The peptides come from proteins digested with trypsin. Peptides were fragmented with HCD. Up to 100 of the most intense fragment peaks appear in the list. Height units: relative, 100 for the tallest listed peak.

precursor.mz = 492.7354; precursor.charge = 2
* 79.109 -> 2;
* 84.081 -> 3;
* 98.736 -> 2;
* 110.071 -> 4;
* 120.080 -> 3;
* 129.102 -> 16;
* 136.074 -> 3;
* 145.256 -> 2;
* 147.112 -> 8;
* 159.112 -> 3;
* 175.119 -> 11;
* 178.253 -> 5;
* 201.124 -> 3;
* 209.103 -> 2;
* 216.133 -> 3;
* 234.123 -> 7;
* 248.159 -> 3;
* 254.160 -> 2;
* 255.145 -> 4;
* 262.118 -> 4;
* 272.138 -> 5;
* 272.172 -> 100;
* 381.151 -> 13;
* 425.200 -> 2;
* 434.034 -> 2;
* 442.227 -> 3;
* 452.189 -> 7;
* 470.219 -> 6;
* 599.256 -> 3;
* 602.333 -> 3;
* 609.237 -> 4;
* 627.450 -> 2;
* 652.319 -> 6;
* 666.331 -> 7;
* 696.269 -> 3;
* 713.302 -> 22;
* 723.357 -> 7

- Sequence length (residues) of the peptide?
  Its length is 8 residues.

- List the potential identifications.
  NFAHQDPR
Probability correct: 0.99

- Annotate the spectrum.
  {"110.07": "Imm-H", "120.08": "Imm-F", "175.12": "y_1", "209.10": "int. AH", "234.12": "a_2", "254.16": "y_2-H2O", "255.15": "y_2-NH3", "262.12": "b_2", "272.17": "y_2", "381.15": "int. HQD", "452.19": "int. AHQD", "470.22": "b_4", "652.32": "y_5", "696.27": "b_6-NH3", "713.30": "b_6", "723.36": "y_6"}

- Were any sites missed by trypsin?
  Zero.

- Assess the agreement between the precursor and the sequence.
  Since the calculated m/z is 492.7359, the error works out to -1.1 ppm.

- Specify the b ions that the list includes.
  b2, b4 and b6.